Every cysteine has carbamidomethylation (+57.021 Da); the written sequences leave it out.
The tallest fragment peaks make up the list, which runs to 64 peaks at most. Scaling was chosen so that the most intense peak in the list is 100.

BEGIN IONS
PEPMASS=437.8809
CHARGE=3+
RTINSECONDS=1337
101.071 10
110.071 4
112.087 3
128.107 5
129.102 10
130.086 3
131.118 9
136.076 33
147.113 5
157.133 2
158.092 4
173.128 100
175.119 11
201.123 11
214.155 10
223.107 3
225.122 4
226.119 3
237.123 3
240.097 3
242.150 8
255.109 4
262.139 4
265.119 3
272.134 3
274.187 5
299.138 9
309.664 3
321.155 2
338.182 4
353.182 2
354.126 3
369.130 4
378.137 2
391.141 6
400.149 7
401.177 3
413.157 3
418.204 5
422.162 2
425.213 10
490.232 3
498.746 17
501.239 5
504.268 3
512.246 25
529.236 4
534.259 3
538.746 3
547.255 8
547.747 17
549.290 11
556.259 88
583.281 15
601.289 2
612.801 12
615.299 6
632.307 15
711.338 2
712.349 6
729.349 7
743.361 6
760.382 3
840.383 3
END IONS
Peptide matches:
1. SLDREQASSYR (prob. 0.99)
Calculated monoisotopic mass: 1310.6215 Da | Cleavages seen: 10 of 10 | Protein match: Desmoglein-3 (DSG3, P32926) | Location: 224-234 | Neutral mass: 1310.621 Da | Residues the ladder does not order: none
Annotation: y(1) = 175.12; y(2) = 338.18; y(3) = 425.21; y(4) = 512.25; y(5) = 583.28; y(6) = 711.34; y(7) = 840.38; y(8)++ = 498.75; y(9)++ = 556.26; y(10)++ = 612.80; b(2) = 201.12; b(5) = 601.29; b(6) = 729.35; y(1)-NH3 = 158.09; y(2)-NH3 = 321.16; y(8)-NH3++ = 490.23; y(9)-H2O++ = 547.26; y(9)-NH3++ = 547.75; a(2) = 173.13; int(DR) = 272.13; int(DRE) = 401.18; int(DREQ) = 529.24; imm. Q = 101.07; imm. R-NH3 = 112.09; imm. Y = 136.08

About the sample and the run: The sample comes from Homo sapiens. Recorded for this sample: material: serum antibodies; extract: desmoglein affinity-purified (bound) fraction; method: LC-MS/MS, Q Exactive Plus. These are HCD spectra.